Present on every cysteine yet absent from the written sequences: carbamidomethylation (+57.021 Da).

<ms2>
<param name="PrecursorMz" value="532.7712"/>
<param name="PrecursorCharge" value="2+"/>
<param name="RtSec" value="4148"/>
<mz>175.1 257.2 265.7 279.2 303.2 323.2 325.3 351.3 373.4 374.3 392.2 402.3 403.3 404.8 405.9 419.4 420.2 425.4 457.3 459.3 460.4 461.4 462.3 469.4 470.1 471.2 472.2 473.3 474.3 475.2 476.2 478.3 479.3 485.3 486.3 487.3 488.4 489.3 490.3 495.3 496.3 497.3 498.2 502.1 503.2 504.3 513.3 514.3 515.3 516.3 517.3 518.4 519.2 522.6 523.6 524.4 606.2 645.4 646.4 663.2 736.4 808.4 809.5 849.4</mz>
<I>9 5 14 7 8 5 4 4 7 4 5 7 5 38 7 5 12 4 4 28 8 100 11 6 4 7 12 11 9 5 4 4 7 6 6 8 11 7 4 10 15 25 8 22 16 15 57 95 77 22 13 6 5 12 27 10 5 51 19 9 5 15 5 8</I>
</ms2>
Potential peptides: {"[+27.9949]-DLYDAGVKR": "favoured"}
Precursor neutral mass: 1063.528 Da
Peak assignments: 175.1 -> y1 +R, 303.2 -> y2 +K, 459.3 -> y4 +GV, 265.7 -> y5++ +A, 645.4 -> y6 +D, 808.4 -> y7 +Y, 404.8 -> y7++, 461.4 -> y8++ +L, 257.2 -> b2 +[+27.9949]-DL, 420.2 -> b3 +Y, 606.2 -> b5 +DA, 663.2 -> b6 +G, 513.3 -> y5-NH3, 392.2 -> a3, 523.6 -> precursor-H2O++, 460.4 -> y4 13C, 646.4 -> y6 13C, 809.5 -> y7 13C

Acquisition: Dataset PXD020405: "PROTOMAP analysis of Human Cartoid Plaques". Origin (species): Homo sapiens. Recorded for this sample: material: carotid atherosclerotic plaque tissue; clinical group: carotid atherosclerosis; method: SDS-PAGE in-gel tryptic digest, label-free LC-MS/MS; fraction: gel band 15. Digestion: trypsin. Fragment ions were generated by CID. The fragment scans are low resolution (about ±0.5 m/z).